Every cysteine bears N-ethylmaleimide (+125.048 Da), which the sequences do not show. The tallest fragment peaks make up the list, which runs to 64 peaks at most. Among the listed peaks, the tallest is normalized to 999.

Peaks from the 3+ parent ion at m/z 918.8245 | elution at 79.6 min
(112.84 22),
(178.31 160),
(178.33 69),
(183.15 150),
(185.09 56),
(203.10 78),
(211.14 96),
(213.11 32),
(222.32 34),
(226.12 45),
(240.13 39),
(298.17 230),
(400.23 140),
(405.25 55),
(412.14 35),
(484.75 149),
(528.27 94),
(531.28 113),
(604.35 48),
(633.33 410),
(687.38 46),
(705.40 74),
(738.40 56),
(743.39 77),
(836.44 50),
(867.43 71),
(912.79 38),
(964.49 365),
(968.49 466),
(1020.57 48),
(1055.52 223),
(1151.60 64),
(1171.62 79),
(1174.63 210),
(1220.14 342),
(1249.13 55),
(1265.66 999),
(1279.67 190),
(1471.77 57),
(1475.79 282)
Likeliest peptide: TTIPPPIQATMQPLPLSPQGTGQPQR, probability 90%
Molecular formula: C121H200N34O37S | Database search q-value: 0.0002 | Protein match: BY PROTMAP: gi|472583799|gb|EMS21423.1| epidermal growth factor receptor substrate 15 [Rhodosporidium toruloides NP11] gi|647402217|emb|CDR48498.1| RHTO0S18e01376g1_1 [Rhodosporidium toruloides] (FGENESH: predicted gene_4.77, A0A0K3CD12) | Protein positions: 446-471 | Measured neutral mass: 2753.452 Da | Order not fixed by the main ion series: P5-T10, P13-L14, P15-L16, P18-Q19, G20-Q23, P24-R26
Interpreted peaks: int(IP-CO) (183.15); b2-H2O+ (185.09); b2+ (203.10); int(IP) (211.14); b3-H2O+ (298.17); y3+ (400.23); int(IPPP) (405.25); y9++ (484.75); y10++ (528.27); int(PPPIQA) (604.35); y12++ (633.33); y14++ (738.40); y7+ (743.39); y9+ (968.49); b10+ (1020.57); y10+ (1055.52); b11+ (1151.60); y22++ (1171.62); y23++ (1220.14); y12+ (1265.66); b12+ (1279.67); y14+ (1475.79)

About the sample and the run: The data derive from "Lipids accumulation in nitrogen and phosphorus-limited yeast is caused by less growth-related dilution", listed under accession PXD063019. Organisms in this study: Yarrowia lipolytica and Rhodotorula toruloides. Sample conditions: strain: IFO0880; material: cells; method: label-free data-dependent acquisition, Orbitrap Fusion Lumos. Protease: trypsin. Fragmentation: HCD.